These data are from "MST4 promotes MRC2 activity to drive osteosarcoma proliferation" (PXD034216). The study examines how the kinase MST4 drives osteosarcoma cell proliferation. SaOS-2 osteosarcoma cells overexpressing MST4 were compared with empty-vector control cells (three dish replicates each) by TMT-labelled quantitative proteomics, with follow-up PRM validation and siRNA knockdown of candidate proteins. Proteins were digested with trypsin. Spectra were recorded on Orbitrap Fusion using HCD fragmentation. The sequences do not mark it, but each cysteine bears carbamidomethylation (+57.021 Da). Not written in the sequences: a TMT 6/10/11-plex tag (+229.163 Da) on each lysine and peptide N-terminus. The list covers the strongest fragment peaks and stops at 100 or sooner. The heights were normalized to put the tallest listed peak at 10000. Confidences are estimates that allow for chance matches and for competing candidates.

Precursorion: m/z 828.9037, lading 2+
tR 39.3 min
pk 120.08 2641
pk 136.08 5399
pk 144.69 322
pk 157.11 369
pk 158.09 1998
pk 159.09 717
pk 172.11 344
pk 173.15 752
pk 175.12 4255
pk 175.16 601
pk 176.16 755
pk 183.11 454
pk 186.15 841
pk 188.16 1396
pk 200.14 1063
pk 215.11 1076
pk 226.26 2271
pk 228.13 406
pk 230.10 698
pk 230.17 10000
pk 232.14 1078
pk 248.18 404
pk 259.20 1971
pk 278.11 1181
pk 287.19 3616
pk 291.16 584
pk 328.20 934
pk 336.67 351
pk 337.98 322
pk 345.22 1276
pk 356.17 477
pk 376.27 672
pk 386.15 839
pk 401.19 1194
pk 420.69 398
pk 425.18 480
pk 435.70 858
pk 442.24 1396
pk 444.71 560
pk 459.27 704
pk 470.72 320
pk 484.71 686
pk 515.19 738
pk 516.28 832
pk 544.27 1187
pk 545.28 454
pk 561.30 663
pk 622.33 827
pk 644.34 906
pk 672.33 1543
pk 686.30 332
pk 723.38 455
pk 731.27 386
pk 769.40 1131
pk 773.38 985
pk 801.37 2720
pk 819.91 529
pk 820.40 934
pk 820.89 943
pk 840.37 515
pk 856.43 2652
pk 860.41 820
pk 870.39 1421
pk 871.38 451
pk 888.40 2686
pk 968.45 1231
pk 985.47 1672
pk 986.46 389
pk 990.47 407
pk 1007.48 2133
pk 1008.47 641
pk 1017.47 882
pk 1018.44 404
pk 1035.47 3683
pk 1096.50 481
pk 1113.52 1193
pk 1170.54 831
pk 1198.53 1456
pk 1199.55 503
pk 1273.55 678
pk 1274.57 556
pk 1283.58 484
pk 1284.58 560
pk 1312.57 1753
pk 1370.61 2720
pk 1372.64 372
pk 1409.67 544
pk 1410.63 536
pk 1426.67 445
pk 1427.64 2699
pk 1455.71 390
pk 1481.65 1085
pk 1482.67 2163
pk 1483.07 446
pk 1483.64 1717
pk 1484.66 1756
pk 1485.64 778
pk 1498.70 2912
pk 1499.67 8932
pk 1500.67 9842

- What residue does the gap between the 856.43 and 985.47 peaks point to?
  The residue mass of glutamate (E) is 129.04, which matches the gap of 129.04.

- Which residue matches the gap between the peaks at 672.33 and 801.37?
  The step is 129.04; glutamate (E) has residue mass 129.04 and matches it.

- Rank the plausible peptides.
  GPCQESFYNLGR, probability 0.99

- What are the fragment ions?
  230.17 is intact tag | 136.08 is Y immonium | 175.12 is y1 | 1035.47 is b7 | 287.19 is b1 | 801.37 is b5 | 1370.61 is y11 | 888.40 is b6 | 856.43 is y7 | 120.08 is F immonium | 1482.67 is b11 | 1007.48 is a7 | 158.09 is y1-NH3 | 259.20 is a1 | 1312.57 is b9 | 985.47 is y8 | 672.33 is b4 | 1198.53 is b8 | 870.39 is b6-H2O | 442.24 is y4-NH3 | 345.22 is y3 | 968.45 is y8-NH3 | 1113.52 is y9 | 544.27 is b3 | 278.11 is internal YN | 769.40 is y6 | 232.14 is y2 | 215.11 is y2-NH3 | 200.14 is internal NL-CO | 773.38 is a5 | 328.20 is y3-NH3 | 820.40 is p-NH3 2+ | 644.34 is a4 | 1017.47 is b7-H2O | 386.15 is internal PCQ | 516.28 is a3 | 1170.54 is a8 | 622.33 is y5 | 860.41 is a6 | 515.19 is internal PCQE | 459.27 is y4 | 1273.55 is y10 | 1284.58 is a9 | 819.91 is p-H2O 2+ | 1096.50 is y9-NH3 | 425.18 is internal FYN | 871.38 is b6-NH3 | 228.13 is internal NL | 1018.44 is b7-NH3 | 157.11 is y1-H2O

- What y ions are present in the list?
  y1, y2, y3, y4, y5, y6, y7, y8, y9, y10 and y11.